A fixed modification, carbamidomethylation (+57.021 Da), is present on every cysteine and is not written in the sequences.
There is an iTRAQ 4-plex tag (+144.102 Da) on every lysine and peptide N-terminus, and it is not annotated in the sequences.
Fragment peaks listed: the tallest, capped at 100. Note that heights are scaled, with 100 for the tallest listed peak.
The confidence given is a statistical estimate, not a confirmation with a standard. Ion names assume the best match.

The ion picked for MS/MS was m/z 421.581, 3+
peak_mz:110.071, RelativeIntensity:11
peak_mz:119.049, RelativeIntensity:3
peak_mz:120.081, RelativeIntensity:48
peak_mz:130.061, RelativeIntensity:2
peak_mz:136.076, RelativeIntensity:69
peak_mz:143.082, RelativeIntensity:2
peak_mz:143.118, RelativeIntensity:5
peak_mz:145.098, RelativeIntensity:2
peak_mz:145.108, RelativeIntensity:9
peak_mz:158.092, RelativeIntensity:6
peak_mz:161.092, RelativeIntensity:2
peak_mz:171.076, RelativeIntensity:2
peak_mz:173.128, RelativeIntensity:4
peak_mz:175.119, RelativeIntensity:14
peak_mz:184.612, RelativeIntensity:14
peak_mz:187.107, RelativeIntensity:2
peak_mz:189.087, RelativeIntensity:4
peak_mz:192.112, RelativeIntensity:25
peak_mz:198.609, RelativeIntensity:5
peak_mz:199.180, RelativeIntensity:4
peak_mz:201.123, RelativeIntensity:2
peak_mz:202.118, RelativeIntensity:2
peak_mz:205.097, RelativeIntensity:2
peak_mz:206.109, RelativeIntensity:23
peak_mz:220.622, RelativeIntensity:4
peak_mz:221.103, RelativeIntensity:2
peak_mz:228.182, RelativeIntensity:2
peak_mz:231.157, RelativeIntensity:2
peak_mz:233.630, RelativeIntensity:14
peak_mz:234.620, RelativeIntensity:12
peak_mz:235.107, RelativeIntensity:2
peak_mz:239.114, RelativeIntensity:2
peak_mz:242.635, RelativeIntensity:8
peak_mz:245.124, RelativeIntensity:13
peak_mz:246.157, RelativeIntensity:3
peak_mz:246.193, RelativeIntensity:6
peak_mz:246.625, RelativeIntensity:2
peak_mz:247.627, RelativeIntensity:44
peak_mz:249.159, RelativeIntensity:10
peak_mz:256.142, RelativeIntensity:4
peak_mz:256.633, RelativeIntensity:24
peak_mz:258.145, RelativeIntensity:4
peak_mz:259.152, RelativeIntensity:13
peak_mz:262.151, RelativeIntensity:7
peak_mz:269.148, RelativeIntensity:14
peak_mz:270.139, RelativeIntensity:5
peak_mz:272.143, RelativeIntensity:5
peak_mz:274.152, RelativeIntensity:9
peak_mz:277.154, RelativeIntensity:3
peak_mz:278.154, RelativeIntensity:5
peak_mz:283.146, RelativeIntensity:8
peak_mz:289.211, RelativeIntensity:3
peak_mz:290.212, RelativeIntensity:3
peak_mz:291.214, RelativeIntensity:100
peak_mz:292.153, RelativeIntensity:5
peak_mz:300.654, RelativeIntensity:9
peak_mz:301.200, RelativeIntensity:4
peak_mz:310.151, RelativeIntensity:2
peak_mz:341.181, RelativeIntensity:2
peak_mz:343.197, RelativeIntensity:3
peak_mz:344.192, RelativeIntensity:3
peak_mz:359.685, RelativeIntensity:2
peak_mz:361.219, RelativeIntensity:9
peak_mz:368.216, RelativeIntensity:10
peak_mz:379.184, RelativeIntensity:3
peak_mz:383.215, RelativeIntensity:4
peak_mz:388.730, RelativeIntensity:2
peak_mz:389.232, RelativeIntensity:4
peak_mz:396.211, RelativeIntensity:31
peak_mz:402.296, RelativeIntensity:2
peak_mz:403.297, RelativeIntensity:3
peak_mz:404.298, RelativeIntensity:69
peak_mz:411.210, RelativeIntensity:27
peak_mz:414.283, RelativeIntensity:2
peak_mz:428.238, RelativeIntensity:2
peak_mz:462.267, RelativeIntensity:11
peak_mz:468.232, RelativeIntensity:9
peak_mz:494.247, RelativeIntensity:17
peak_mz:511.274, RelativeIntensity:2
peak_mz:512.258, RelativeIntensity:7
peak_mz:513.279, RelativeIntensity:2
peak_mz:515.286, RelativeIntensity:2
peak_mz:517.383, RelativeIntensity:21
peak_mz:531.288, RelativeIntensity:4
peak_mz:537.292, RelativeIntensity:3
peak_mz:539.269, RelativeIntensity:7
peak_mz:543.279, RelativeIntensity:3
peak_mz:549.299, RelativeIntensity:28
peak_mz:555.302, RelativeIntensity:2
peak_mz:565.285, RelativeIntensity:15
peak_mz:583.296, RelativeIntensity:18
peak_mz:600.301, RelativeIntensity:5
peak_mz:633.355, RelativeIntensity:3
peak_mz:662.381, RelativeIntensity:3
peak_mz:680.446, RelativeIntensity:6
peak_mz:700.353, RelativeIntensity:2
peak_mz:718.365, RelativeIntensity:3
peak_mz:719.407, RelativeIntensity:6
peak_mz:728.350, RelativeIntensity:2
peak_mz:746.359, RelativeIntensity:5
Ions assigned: 291.21 = y1 +K, 404.30 = y2 +I, 517.38 = y3 +L, 680.45 = y4 +Y, 274.15 = b1 +E, 411.21 = b2 +H, 206.11 = b2++, 512.26 = b3 +T, 256.63 = b3++, 583.30 = b4 +A, 292.15 = b4++, 746.36 = b5 +Y, 494.25 = b3-H2O, 247.63 = b3-H2O++, 565.29 = b4-H2O, 283.15 = b4-H2O++, 728.35 = b5-H2O, 246.16 = a1, 383.22 = a2, 555.30 = a4, 718.37 = a5, 221.10 = internal HT-H2O, 235.11 = internal AY, 239.11 = internal HT, 249.16 = internal YL-CO, 277.15 = internal YL, 310.15 = internal HTA, 110.07 = immonium H, 136.08 = immonium Y, 145.11 = intact tag
Best candidate: EHTAYLIK
Conf.: secure
Modified residues: only the fixed ones; Molecular formula: C53[13C]6H95N13[15N]2O15; Theoretical neutral mass: 1261.7274 Da; Intensity explained: 53%; Bonds covered: 7 of 7; Protein: Cytochrome b-c1 complex subunit 1, mitochondrial (Uqcrc1, Q9CZ13); Species: Mus musculus; Neutral mass: 1261.721 Da

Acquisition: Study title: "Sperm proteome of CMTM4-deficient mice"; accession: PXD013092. The origin of the sample is Mus musculus. Conditions of this sample: material: sperm; itraq mix: Cmtm4 knockout and wild type. Peptides were generated by digestion with trypsin. The experiment used Q Exactive as its mass spectrometer.